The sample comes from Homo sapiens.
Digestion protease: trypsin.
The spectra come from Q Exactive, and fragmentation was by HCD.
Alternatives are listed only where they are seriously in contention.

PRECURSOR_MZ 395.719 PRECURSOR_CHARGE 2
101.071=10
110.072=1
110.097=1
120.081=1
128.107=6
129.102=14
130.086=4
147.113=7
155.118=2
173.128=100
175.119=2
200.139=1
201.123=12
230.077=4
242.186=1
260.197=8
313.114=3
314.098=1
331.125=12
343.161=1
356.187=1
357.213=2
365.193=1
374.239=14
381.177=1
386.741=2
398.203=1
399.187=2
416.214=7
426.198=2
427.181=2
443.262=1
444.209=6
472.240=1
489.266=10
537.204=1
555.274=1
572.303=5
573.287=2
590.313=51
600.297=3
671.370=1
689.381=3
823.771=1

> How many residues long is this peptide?
7 amino acid residues.

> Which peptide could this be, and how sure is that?
TVSENLK
Conf.: 0.95
Other possibilities: -

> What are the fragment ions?
m/z 129.102: y1-H2O
m/z 130.086: y1-NH3
m/z 147.113: y1
m/z 173.128: a2
m/z 201.123: b2
m/z 242.186: y2-H2O
m/z 260.197: y2
m/z 313.114: internal SEN-H2O
m/z 331.125: internal SEN
m/z 357.213: y3-NH3
m/z 374.239: y3
m/z 399.187: b4-H2O
m/z 444.209: internal SENL
m/z 572.303: y5-H2O
m/z 573.287: y5-NH3
m/z 590.313: y5
m/z 671.370: y6-H2O
m/z 689.381: y6

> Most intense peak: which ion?
m/z: 173.128 | Ion: a2 | Description: the first 2 residues (TV), charge 1+, minus CO

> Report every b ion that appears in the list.
b2.